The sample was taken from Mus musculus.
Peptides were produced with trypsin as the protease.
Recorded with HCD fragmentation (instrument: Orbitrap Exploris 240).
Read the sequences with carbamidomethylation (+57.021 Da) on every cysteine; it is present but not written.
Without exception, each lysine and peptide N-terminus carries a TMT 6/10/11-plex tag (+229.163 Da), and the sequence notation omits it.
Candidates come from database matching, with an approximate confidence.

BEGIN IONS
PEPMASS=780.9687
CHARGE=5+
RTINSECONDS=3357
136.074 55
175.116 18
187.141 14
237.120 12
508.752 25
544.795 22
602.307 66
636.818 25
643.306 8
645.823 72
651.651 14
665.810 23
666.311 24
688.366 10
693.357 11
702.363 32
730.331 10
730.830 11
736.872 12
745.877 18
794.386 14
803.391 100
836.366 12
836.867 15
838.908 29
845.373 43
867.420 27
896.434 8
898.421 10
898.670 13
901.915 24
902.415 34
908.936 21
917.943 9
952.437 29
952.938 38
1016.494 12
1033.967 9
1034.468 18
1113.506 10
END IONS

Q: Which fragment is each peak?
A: 136.07 [imm(Y)] | 175.12 [y1] | 508.75 [y8++] | 544.80 [b5++] | 602.31 [b6++] | 636.82 [b7-H2O++] | 643.31 [y5-NH3] | 645.82 [b7++] | 665.81 [y11++] | 666.31 [y11++ iso1] | 693.36 [b8-H2O++] | 702.36 [b8++] | 730.33 [y12++] | 730.83 [y12++ iso1] | 736.87 [b9-H2O++] | 745.88 [b9++] | 794.39 [b10-H2O++] | 803.39 [b10++] | 836.37 [y14-H2O++] | 836.87 [y14-NH3++] | 838.91 [b11++] | 845.37 [y14++] | 867.42 [b12++] | 901.92 [y15++] | 902.42 [y15++ iso1] | 908.94 [b13-H2O++] | 917.94 [b13++] | 952.44 [y16++] | 952.94 [y16++ iso1] | 1016.49 [y8] | 1033.97 [y17++] | 1034.47 [y17++ iso1] | 1113.51 [y9-H2O]

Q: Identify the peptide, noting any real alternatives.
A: KQEEDDSLSDAGTYTIETEAQDQEVEEARR - 99%

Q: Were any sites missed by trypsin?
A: 2, namely after K1 and R29.

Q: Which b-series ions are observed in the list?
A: b5, b6, b7, b8, b9, b10, b11, b12 and b13.

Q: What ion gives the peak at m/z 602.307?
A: m/z 602.307 is b6++: the first 6 residues (KQEEDD), charge 2+.

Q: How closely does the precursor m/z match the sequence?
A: The m/z calculates to 780.9783, so the error is -12.3 ppm.